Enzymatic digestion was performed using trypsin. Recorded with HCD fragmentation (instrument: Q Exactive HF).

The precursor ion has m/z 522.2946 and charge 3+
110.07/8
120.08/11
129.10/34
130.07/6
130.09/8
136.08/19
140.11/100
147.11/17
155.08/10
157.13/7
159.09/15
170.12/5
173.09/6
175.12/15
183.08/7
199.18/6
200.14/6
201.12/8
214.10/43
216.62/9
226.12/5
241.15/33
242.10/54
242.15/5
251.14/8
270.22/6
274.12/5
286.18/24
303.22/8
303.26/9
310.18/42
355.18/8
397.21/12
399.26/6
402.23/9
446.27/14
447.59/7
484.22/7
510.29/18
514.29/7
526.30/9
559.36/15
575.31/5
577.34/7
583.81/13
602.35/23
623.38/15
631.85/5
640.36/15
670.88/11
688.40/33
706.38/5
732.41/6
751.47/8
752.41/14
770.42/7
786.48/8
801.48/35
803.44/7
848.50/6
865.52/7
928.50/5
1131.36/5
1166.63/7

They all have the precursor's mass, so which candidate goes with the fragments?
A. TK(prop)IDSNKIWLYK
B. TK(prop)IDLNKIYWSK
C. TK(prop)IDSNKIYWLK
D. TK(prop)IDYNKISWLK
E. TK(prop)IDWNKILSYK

Result: E, TK(prop)IDWNKILSYK.

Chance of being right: 90%
Ions assigned: 310.18: y2, 129.10: y1-H2O, 286.18: b2, 136.08: immonium Y, 510.29: y4, 147.11: y1, 159.09: immonium W, 640.36: y10++, 623.38: y5, 583.81: y9++, 397.21: y3, 526.30: y8++, 751.47: y6, 130.09: y1-NH3, 865.52: y7, 514.29: b4, 1166.63: y9, 399.26: b3, 732.41: y11++, 848.50: y7-NH3, 631.85: y10-NH3++, 575.31: y9-NH3++